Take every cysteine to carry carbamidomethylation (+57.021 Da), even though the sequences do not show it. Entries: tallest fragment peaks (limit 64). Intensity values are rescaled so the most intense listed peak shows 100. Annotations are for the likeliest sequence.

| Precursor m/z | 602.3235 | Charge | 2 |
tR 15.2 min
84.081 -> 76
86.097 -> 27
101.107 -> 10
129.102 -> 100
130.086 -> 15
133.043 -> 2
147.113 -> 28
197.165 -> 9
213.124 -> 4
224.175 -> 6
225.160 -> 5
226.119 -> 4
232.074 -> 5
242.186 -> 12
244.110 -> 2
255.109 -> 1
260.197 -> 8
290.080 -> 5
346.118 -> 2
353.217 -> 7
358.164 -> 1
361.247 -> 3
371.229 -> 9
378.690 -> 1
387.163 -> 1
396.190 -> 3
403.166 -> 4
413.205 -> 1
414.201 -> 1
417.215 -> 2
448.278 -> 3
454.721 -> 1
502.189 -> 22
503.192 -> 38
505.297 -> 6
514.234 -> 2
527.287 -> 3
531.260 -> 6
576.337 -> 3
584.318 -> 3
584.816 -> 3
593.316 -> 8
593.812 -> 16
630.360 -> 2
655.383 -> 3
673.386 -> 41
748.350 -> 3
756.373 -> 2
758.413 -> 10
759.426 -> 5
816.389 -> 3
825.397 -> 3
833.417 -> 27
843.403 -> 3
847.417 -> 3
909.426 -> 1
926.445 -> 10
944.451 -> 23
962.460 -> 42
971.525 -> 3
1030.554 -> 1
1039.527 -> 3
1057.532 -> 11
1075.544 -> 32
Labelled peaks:
imm. K-NH3	84.081
imm. L/I	86.097
a(1)	101.107
y(1)-H2O	129.102
y(1)-NH3	130.086
imm. C(cam)	133.043
y(1)	147.113
b(2)-H2O	224.175
b(2)-NH3	225.160
internal PAG	226.119
b(2)	242.186
y(2)	260.197
internal EC	290.080
b(3)-H2O	353.217
y(3)	361.247
b(3)	371.229
b(7)++	378.690
internal LEC	403.166
b(8)-H2O++	413.205
internal PAGST	414.201
y(8)++	417.215
y(4)	448.278
y(5)	505.297
b(4)-NH3	514.234
b(4)	531.260
y(6)	576.337
prec-H2O++	593.316
prec-NH3++	593.812
y(7)-H2O	655.383
y(7)	673.386
b(7)	756.373
y(8)-NH3	816.389
b(8)-H2O	825.397
y(8)	833.417
b(8)	843.403
b(9)-H2O	926.445
b(9)	944.451
y(9)	962.460
b(10)-H2O	1039.527
b(10)	1057.532
y(10)	1075.544
Rank 1: KLECPAGSTIK
Confidence in the match: 99%
Alternative assignments: none
PTMs: only the fixed ones
Monoisotopic mass: 1202.6329 Da
Mass error: -0.4 ppm
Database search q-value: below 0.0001
Protein: SUEL-type lectin domain-containing protein (NEZAVI_LOCUS4999, A0A9P0EDJ1)
Taxon: Nezara viridula
Measured neutral mass: 1202.632 Da
Order not fixed by the main ion series: none

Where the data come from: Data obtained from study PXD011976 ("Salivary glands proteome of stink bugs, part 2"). The origin of the sample is Nezara viridula. Experimental condition: material: salivary glands; sex and stage: mature female; extract: soluble protein extract, trypsin digest. The digest was prepared with trypsin. The measurements were made on Q Exactive Plus.